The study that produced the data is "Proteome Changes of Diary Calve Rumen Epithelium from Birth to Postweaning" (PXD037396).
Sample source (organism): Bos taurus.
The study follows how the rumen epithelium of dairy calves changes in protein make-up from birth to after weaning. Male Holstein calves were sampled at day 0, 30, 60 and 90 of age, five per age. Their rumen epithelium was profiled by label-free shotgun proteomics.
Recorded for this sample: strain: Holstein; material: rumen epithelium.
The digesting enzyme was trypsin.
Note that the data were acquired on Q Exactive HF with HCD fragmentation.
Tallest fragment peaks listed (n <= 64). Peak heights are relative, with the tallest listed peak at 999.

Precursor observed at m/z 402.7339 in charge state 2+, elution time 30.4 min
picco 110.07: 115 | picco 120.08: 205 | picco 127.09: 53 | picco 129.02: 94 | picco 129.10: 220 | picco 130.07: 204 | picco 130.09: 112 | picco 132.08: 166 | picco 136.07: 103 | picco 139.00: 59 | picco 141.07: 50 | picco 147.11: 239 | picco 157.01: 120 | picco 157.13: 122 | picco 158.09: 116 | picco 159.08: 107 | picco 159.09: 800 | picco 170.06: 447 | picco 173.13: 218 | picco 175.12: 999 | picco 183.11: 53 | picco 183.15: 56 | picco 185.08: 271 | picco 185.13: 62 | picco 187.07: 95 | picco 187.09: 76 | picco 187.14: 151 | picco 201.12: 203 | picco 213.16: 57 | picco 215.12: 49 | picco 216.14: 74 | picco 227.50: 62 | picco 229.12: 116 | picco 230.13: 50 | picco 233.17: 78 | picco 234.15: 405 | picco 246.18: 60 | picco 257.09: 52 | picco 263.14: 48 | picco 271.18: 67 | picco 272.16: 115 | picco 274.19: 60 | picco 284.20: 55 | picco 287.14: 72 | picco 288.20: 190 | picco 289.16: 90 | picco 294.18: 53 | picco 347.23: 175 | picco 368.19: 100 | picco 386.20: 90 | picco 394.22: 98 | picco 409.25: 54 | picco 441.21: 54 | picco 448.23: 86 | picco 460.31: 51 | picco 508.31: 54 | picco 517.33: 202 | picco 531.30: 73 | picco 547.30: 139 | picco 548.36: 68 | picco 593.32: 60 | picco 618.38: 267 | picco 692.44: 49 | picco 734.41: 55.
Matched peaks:
mz,ion
147.11,y1 +K
234.15,y2 +S
347.23,y3 +L
460.31,y4 +L
517.33,y5 +G
618.38,y6 +T
129.10,y1-H2O
130.09,y1-NH3
216.14,y2-H2O
394.22,prec-NH3 2+
272.16,TGL internal
284.20,GLL internal
159.09,immonium W
Interpretation: WTGLLSK - 99%
Formula: C38H61N9O10; Calculated monoisotopic mass: 803.4541 Da; Intensity explained: 31%; Cleavages seen: 6 of 6; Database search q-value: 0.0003; Protein: Microtubule actin crosslinking factor 1 (MACF1, A0AAA9T0L5); Neutral mass: 803.453 Da; Order not shown by the fragments: none